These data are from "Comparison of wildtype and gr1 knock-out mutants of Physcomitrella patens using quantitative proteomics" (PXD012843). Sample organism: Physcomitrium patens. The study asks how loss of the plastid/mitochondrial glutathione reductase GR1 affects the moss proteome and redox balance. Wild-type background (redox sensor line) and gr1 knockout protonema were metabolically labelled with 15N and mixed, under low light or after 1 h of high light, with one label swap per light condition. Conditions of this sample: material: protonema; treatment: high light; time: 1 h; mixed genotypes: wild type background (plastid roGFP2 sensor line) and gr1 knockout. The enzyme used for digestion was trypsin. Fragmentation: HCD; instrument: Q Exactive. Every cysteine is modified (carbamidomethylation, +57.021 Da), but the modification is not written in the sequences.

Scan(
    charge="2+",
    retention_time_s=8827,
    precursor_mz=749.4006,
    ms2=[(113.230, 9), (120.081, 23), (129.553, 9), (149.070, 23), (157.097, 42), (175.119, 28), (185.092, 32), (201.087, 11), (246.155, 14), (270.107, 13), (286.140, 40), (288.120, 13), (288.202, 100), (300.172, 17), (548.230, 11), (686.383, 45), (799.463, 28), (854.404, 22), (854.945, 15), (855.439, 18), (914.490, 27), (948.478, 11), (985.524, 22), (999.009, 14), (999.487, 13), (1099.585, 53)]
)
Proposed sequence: GDIINADLPTLEAR 99%
Neutral mass: 1496.787 Da
Residues whose order the peaks leave open: G1-I3, P9-E12
Peak assignments: 175.12 (y1), 246.16 (y2), 686.38 (y6), 799.46 (y7), 914.49 (y8), 985.52 (y9), 1099.59 (y10), 286.14 (b3)